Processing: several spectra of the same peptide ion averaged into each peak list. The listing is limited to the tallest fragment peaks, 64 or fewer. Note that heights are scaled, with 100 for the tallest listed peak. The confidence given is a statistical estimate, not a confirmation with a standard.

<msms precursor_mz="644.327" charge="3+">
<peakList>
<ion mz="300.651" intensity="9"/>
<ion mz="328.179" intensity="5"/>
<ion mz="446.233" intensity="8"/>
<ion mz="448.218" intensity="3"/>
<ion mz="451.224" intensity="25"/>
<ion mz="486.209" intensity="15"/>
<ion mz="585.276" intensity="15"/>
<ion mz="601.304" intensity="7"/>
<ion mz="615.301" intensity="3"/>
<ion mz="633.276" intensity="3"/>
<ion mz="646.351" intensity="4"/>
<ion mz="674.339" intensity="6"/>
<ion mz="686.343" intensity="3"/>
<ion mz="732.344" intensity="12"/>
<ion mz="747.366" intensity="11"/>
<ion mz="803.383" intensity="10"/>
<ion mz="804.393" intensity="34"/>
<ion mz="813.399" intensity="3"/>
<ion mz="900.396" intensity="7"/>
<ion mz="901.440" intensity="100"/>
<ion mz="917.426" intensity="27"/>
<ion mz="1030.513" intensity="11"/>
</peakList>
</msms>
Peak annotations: [(300.651, "y5++"), (747.366, "y6"), (804.393, "y7"), (901.440, "y8"), (451.224, "y8++"), (486.209, "b5"), (585.276, "b6"), (732.344, "b7"), (803.383, "b8"), (917.426, "b9"), (1030.513, "b10"), (900.396, "b9-NH3"), (328.179, "internal VEV"), (446.233, "internal FANL")]
Candidate: AGEVEVFANLPGFPDNVR
Match probability: 99%
Modified residues: none
Molecular formula: C87H131N23O27
Calculated monoisotopic mass: 1929.9585 Da
Bonds covered: 9 of 17
Residues whose order the peaks leave open: A1-E5, P14-R18

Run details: Sample source (organism): Zea mays. Fragmentation method: CID.